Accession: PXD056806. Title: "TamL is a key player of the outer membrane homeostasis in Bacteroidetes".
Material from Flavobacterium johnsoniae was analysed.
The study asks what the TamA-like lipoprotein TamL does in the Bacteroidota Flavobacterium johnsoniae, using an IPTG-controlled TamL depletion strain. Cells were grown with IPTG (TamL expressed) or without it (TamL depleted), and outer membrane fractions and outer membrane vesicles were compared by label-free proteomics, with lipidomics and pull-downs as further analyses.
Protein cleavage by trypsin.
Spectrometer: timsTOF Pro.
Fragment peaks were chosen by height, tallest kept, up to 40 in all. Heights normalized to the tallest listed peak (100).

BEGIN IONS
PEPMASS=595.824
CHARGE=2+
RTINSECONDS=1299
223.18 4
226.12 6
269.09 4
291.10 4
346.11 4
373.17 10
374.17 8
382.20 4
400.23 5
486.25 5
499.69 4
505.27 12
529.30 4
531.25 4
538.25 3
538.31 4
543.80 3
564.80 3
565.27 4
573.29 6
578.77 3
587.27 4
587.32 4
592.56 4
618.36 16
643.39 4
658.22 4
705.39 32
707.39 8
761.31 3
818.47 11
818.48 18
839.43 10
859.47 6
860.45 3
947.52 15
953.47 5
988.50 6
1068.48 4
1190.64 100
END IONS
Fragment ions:
505.27,y5
618.36,y6 +I
705.39,y7 +S
818.47,y8 +I
947.52,y9 +E
538.31,y10^2 +K
373.17,b3 +DKE
486.25,b4 +I
573.29,b5 +S
529.30,y10-H2O^2
226.12,b2-H2O
1190.64,p
Proposed peptides:
#1 DKEISIATASR | 99%
Modified residues: none | Calculated mass: 1189.6303 Da | Matched intensity: 61% | Bonds covered: 6 of 10 | Protein's organism: Flavobacterium johnsoniae | Observed mass: 1189.633 Da | Order not fixed by the main ion series: A7-R11